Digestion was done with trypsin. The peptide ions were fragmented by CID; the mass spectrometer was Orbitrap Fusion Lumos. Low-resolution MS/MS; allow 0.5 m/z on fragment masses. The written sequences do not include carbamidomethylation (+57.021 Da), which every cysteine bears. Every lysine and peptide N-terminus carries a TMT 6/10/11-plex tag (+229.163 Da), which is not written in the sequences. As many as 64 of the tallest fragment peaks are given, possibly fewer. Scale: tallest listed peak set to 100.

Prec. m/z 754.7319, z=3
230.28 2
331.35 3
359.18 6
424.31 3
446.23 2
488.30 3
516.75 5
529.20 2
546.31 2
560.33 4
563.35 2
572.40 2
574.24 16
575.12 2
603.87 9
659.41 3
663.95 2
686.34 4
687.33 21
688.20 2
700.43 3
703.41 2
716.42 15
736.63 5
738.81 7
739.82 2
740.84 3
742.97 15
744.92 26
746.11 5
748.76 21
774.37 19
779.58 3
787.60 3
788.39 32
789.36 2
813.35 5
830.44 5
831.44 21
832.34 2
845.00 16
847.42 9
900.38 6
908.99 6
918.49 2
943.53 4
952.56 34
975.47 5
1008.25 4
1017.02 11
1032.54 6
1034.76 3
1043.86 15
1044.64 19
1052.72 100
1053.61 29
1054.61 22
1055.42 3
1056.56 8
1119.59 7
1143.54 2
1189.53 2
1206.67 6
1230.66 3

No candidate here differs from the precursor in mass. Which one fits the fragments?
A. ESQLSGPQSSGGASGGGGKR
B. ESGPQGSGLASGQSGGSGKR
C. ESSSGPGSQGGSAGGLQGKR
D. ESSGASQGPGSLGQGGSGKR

A
Counting the matched b and y ions gives 28 for A, 8 for B, 11 for C and 9 for D.

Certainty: 99%
Ions assigned: b1+ 359.18 | y7++ 424.31 | b2+ 446.23 | y9++ 488.30 | y10++ 516.75 | a3+ 546.31 | y11++ 560.33 | b3+ 574.24 | b3+ iso1 575.12 | y12++ 603.87 | y5-NH3+ 686.34 | b4+ 687.33 | b4+ iso1 688.20 | y5+ 703.41 | y14++ 716.42 | b14-H2O++ 742.97 | y15++ 744.92 | parent-H2O+++ 748.76 | b5+ 774.37 | y16++ 788.39 | b6-H2O+ 813.35 | y7-NH3+ 830.44 | b6+ 831.44 | b6+ iso1 832.34 | y17++ 845.00 | y7+ 847.42 | y18++ 908.99 | y8+ 918.49 | y19++ 952.56 | y9+ 975.47 | y10+ 1032.54 | b19++ 1044.64 | b8+ 1056.56 | y11+ 1119.59 | b9+ 1143.54 | y12-NH3+ 1189.53 | y12+ 1206.67 | b10+ 1230.66